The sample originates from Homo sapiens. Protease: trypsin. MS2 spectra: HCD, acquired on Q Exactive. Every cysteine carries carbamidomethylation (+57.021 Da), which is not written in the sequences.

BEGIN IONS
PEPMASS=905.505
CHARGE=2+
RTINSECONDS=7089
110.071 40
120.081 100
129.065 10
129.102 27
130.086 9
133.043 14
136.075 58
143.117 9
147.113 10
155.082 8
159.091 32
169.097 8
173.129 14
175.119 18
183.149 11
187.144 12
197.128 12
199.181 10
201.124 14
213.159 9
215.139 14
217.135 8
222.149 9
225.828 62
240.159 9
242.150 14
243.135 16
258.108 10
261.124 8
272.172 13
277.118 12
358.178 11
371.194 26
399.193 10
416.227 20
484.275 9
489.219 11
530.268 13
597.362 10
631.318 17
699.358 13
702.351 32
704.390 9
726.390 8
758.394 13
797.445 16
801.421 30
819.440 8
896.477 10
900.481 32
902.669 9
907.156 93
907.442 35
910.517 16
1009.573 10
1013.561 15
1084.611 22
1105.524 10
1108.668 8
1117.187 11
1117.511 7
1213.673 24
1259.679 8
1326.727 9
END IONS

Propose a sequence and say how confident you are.
LEQLLEAIVVATNPSGR
Certainty: very high, 99%

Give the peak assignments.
[(175.119, "y1"), (215.139, "a2"), (243.135, "b2"), (371.194, "b3"), (399.193, "y4-NH3"), (416.227, "y4"), (484.275, "b4"), (530.268, "y5"), (597.362, "b5"), (631.318, "y6"), (702.351, "y7"), (726.390, "b6"), (797.445, "b7"), (801.421, "y8"), (900.481, "y9"), (910.517, "b8"), (1009.573, "b9"), (1013.561, "y10"), (1084.611, "y11"), (1108.668, "b10"), (1213.673, "y12"), (1326.727, "y13")]

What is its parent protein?
Protein polybromo-1 (PBRM1, Q86U86), residues 186 to 202.

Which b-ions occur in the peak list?
b2, b3, b4, b5, b6, b7, b8, b9 and b10.

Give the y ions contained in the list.
y1, y4, y5, y6, y7, y8, y9, y10, y11, y12 and y13.